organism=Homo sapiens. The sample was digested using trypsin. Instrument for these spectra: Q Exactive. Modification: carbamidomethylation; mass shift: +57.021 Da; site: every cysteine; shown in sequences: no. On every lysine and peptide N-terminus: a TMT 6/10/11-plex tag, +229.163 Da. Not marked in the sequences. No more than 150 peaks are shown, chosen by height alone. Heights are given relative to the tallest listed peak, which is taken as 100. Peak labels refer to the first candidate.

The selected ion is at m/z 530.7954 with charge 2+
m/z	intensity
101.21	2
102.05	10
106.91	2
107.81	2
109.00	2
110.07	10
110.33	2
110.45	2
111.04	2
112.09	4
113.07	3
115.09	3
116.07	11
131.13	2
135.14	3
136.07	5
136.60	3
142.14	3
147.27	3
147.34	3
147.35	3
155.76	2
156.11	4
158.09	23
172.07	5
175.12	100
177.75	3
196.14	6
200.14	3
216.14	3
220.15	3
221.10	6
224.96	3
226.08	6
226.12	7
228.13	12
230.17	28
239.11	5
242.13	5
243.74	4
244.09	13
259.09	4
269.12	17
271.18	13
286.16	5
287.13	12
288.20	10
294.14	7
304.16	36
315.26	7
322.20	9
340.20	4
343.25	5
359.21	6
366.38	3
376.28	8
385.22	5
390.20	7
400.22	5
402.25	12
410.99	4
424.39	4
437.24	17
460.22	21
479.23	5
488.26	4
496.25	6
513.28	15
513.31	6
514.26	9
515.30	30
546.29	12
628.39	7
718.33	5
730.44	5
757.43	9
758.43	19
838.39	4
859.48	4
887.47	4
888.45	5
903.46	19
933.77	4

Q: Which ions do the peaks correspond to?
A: 102.05 immonium E, 112.09 immonium R-NH3, 131.13 reporter, 158.09 y_1-NH3+, 175.12 y_1+, 230.17 tag ion, 287.13 y_2-NH3+, 304.16 y_2+, 315.26 a_1+, 343.25 b_1+, 515.30 b_3+, 546.29 y_4+, 628.39 b_4+, 718.33 y_6+, 757.43 b_5+

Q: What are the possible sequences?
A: {"LGDLEER": "fairly high"}

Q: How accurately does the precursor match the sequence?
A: That is an error of -0.1 ppm, since the calculated m/z is 530.7954.